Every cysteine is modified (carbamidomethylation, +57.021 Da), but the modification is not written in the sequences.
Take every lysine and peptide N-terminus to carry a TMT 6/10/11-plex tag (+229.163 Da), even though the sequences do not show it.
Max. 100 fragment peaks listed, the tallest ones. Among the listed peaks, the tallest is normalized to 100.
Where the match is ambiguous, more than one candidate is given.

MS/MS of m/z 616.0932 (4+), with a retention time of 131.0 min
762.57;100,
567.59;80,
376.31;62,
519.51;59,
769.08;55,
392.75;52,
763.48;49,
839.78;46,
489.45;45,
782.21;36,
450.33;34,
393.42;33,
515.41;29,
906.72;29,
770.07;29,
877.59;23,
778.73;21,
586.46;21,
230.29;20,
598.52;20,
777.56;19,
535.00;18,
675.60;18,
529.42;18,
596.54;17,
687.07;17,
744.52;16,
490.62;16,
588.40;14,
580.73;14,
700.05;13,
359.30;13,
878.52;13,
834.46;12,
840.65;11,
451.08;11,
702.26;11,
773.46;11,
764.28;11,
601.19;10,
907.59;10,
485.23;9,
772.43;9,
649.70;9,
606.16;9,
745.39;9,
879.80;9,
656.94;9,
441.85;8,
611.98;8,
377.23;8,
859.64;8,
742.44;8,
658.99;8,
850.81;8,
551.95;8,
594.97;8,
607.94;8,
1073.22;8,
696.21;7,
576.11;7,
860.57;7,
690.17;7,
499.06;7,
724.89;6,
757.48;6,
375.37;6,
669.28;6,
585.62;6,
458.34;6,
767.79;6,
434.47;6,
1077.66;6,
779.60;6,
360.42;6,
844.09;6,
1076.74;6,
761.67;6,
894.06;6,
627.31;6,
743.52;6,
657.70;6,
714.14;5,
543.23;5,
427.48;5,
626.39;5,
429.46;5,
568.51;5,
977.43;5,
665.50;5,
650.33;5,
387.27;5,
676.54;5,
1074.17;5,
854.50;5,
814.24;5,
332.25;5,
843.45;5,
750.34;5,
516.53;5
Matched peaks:
y1: 376.31
y2: 489.45
y3: 675.60
y4: 762.57
y5++: 450.33
y9++: 778.73
y9+++: 519.51
b1: 359.30
b2: 458.34
b3: 515.41
b5: 777.56
b6: 906.72
b10++: 782.21
b12++: 894.06
y4-H2O: 744.52
a4: 586.46
p-H2O++++: 611.98
y1 isotope: 377.23
y2 isotope: 490.62
b3 isotope: 516.53
y3 isotope: 676.54
y4-H2O isotope: 745.39
y4 isotope: 763.48
b6 isotope: 907.59
Candidate sequences:
1. EVGVYEALKDDSWLK and a sodium ion in place of a proton (+21.982 Da), position not fixed by the fragments, 90%
Protein: Malate dehydrogenase, cytoplasmic (Mdh1, P14152)
Measured neutral mass: 2460.344 Da

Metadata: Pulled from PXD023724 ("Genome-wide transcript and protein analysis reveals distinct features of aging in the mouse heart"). The sample analysed here came from Mus musculus. Sample conditions: strain: Diversity Outbred; material: heart; mixed in run: 10 mice of ages 6, 12 and 18 months, both sexes. The proteins were cleaved with trypsin. Instrument: Orbitrap Fusion, CID. The fragment scans are low resolution (about ±0.5 m/z).